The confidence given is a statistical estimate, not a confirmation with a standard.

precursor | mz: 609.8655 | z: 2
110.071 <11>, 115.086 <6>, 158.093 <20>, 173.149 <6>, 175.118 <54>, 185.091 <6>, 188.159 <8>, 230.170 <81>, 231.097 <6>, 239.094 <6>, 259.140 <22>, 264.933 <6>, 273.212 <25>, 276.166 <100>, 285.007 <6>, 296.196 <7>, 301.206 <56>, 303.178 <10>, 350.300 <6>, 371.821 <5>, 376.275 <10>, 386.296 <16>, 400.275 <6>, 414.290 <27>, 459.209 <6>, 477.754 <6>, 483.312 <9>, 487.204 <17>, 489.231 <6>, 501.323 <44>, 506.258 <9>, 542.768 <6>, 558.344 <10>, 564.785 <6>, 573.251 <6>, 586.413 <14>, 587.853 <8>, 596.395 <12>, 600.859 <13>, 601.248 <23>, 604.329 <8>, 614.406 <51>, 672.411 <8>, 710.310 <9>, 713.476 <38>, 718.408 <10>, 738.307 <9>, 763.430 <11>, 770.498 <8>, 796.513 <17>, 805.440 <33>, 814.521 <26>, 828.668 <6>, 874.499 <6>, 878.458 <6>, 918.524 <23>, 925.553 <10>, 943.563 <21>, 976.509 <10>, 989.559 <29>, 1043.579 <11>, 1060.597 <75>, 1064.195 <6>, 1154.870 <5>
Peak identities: 276.166 -> y2, 230.170 -> tag ion, 301.206 -> b1, 175.118 -> y1, 614.406 -> b4, 501.323 -> b3, 713.476 -> b5, 805.440 -> y7, 414.290 -> b2, 814.521 -> b6, 273.212 -> a1, 918.524 -> y8, 259.140 -> y2-17, 943.563 -> b7, 158.093 -> y1-17, 796.513 -> b6-18, 386.296 -> a2, 586.413 -> a4, 600.859 -> precursor-18^2, 596.395 -> b4-18, 718.408 -> y6, 925.553 -> b7-18, 483.312 -> b3-18, 506.258 -> y4, 231.097 -> int TE, 489.231 -> y4-17
Call: [+229.1629]-AISIVTETR
Match probability: 0.99
Modifications: a TMT 6/10/11-plex tag on the N-terminus
Molecular formula: C50[13C]4H96N13[15N]O17
Mass error: -1.5 ppm
Explained intensity: 66%
Backbone bonds with an ion: 8 of 8
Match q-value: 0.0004
Observed mass: 1217.716 Da

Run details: Cleavage enzyme: trypsin. Measurements were performed with Orbitrap Fusion Lumos as the instrument.